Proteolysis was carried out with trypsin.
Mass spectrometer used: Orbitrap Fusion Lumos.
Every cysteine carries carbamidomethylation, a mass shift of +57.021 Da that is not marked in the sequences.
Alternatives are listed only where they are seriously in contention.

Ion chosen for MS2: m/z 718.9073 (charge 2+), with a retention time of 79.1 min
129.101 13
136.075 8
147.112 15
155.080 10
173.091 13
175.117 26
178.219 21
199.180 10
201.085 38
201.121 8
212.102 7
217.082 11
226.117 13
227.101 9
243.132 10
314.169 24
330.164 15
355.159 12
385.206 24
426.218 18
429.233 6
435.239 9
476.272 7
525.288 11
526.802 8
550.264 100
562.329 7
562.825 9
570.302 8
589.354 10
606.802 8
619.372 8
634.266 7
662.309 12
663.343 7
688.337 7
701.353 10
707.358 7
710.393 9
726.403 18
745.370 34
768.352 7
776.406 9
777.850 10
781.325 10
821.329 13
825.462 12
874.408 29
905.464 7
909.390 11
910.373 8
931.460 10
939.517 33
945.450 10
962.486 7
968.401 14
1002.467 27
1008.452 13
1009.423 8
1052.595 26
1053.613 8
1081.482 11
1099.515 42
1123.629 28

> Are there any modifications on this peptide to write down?
No.

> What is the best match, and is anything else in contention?
AEIAINVHLDTLK (0.99)

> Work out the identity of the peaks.
y1-H2O 129.101
y1 147.112
a2 173.091
b2 201.085
b3 314.169
int LDT 330.164
b4 385.206
y4 476.272
y9^2 526.802
y10^2 562.329
y10^2 iso1 562.825
y5 589.354
precursor-NH3^2 710.393
y6 726.403
y7 825.462
y8 939.517
y9 1052.595
y10 1123.629

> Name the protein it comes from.
Cyclic nucleotide-gated channel alpha-1 (CNGA1, P29973), residues 459 to 471; it is shared, with other genes numbering 1.

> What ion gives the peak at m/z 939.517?
The peak at m/z 939.517 is the ion y8, which here means the last 8 residues (NVHLDTLK), charge 1+.

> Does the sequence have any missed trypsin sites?
Zero missed sites.